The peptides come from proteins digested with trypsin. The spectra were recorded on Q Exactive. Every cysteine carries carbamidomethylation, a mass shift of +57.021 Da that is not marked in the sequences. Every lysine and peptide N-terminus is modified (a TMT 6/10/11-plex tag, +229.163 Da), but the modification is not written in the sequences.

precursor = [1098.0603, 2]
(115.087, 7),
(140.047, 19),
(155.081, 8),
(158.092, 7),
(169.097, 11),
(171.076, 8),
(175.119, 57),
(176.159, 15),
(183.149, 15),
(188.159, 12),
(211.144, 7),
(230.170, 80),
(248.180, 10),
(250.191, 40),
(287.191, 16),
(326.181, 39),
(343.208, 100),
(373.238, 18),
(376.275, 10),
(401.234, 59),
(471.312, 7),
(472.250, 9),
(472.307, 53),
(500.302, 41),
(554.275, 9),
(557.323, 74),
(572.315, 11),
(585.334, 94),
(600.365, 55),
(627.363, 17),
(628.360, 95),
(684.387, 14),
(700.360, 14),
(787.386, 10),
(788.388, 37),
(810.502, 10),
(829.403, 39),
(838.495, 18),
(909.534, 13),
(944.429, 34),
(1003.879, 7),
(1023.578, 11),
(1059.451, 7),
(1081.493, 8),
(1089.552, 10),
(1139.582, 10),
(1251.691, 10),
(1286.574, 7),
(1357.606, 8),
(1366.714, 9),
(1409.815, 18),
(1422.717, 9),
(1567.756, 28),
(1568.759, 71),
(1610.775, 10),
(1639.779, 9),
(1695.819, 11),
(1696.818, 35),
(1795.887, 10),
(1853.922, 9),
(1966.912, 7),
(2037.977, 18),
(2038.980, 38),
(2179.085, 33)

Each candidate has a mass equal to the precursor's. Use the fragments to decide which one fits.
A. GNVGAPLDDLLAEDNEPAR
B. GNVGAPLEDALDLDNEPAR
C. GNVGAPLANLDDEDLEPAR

Option C. Matched b and y fragment ions: 12 for A, 12 for B and 22 for C.

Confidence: confident, 99%
Interpreted peaks:
mz,ion
175.119,y(1)
343.208,y(3)
472.250,y(4)
585.334,y(5)
700.360,y(6)
829.403,y(7)
944.429,y(8)
1059.451,y(9)
1286.574,y(11)
1567.756,y(14)
1695.819,y(16)
287.191,b(1)
401.234,b(2)
500.302,b(3)
557.323,b(4)
628.360,b(5)
838.495,b(7)
909.534,b(8)
1023.578,b(9)
1251.691,b(11)
1366.714,b(12)
1610.775,b(14)
158.092,y(1)-NH3
326.181,y(3)-NH3
373.238,a(2)
472.307,a(3)
600.365,a(5)
810.502,a(7)
1089.552,parent-NH3^2
169.097,int(AP)
183.149,int(PL-CO)
211.144,int(PL)
230.170,intact tag